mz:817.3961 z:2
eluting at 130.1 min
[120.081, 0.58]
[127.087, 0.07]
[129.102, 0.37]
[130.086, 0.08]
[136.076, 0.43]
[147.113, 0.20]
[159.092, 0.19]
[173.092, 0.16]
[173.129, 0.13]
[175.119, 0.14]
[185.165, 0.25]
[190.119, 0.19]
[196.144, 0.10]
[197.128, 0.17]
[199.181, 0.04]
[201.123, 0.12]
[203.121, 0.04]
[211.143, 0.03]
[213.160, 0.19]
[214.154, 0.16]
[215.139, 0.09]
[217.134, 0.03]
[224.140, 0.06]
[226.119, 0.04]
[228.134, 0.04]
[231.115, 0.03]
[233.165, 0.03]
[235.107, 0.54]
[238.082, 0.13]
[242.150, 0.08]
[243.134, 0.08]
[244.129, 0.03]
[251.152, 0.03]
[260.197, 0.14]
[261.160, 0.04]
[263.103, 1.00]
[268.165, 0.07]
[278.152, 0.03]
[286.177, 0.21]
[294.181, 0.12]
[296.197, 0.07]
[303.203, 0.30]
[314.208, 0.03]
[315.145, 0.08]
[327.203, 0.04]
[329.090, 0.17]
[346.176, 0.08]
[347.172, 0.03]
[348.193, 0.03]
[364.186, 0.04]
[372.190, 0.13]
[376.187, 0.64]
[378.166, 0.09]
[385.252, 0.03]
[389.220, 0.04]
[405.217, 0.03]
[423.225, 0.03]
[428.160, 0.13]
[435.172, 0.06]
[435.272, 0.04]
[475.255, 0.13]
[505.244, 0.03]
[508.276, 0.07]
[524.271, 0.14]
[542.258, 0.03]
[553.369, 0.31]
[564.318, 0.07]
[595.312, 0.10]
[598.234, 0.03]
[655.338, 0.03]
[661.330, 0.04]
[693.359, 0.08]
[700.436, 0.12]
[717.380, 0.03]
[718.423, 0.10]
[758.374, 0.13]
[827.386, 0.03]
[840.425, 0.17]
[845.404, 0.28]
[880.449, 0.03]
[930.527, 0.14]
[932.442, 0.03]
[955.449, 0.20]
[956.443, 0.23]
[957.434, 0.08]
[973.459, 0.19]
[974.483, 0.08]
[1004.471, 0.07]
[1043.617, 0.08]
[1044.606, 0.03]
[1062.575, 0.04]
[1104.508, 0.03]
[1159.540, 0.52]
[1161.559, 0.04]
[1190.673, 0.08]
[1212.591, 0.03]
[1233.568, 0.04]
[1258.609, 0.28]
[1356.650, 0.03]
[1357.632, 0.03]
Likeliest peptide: DFIVWQSYATEFK
Confidence: firm
Calculated mass: 1632.7824 Da
Error: -2.9 ppm
Intensity explained: 58%
Cleavages seen: 11 of 12
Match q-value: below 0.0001
Source protein: Uncharacterized protein (NEMVEDRAFT_v1g247592, A7SV43)
Protein positions: 114-126
Organism: Nematostella vectensis
Neutral mass: 1632.778 Da
Fragment matches: 147.113: y1 | 294.181: y2 | 423.225: y3 | 524.271: y4 | 595.312: y5 | 758.374: y6 | 845.404: y7 | 973.459: y8 | 1159.540: y9 | 1258.609: y10 | 263.103: b2 | 376.187: b3 | 475.255: b4 | 661.330: b5 | 129.102: y1-H2O | 130.086: y1-NH3 | 405.217: y3-H2O | 827.386: y7-H2O | 955.449: y8-H2O | 956.443: y8-NH3 | 235.107: a2 | 348.193: a3 | 173.092: int(AT) | 185.165: int(IV-CO) | 213.160: int(IV) | 233.165: int(FI-CO) | 261.160: int(FI) | 315.145: int(WQ) | 378.166: int(TEF) | 120.081: immonium F | 136.076: immonium Y | 159.092: immonium W

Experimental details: Taxon: Nematostella vectensis. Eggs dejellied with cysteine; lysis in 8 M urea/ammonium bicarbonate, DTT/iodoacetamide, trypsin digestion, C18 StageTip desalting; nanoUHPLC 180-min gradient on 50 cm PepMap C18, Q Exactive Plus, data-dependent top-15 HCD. Proteolytic enzyme: trypsin. Ions fragmented via HCD.